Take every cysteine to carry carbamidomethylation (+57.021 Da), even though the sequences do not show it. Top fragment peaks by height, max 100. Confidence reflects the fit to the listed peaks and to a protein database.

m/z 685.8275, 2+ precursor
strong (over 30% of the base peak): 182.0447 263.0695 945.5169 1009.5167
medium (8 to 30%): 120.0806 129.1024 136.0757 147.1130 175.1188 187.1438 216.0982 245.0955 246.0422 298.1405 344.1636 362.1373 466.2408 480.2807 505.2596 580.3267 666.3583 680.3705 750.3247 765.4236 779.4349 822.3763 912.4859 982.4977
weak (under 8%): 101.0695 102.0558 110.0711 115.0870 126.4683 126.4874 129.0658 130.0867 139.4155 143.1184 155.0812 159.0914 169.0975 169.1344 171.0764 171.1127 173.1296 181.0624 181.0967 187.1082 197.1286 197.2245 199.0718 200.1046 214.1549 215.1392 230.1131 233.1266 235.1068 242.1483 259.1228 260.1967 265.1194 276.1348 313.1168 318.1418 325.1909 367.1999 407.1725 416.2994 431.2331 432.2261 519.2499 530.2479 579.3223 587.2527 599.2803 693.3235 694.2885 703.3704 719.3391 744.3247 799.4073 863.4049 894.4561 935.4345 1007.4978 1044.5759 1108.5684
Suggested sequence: DM[+15.9949]VPM[+15.9949]VWGYIK (99%)
PTMs: oxidation on M2 and oxidation on M5
Calculated monoisotopic mass: 1369.6410 Da
Protein match: Glucose-methanol-choline oxidoreductase N-terminal domain-containing protein (SMACR_06860, A0A8S8Z9Q7)
Position in protein: 456-466
Precursor neutral mass: 1369.640 Da
Order not shown by the fragments: D1-M2, P4-M5, G8-Y9
Marked peaks:
- y1-H2O, 129.1024
- y1-NH3, 130.0867
- immonium Y, 136.0757
- y1, 147.1130
- immonium W, 159.0914
- b2-CH4SO, 199.0718
- y2, 260.1967
- b2, 263.0695
- b3-CH4SO, 298.1405
- int. M[+15.9949]VP, 344.1636
- b3, 362.1373
- int. WGY, 407.1725
- y4, 480.2807
- y8(2+), 505.2596
- y5, 666.3583
- int. PM[+15.9949]VWGY, 750.3247
- y6, 765.4236
- y8-CH4SO, 945.5169
- y8, 1009.5167
Probable second peptide in the scan: TNNPYGIIGAASDVTLGAYR (3+), giving y1 175.1188, b2 216.0982, y4 466.2408, y5 579.3223, y6 680.3705, y7 779.4349

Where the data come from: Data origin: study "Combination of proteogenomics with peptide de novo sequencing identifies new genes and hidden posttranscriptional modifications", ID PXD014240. The biological source of the sample is Sordaria macrospora. Experimental condition: strain: R19027 (wild type); genotype: wild type; genome: PRJNA391581; material: mycelium; time: 7 days; medium: BMM liquid medium; method: trypsin digestion, pH 8. Proteins were digested with trypsin.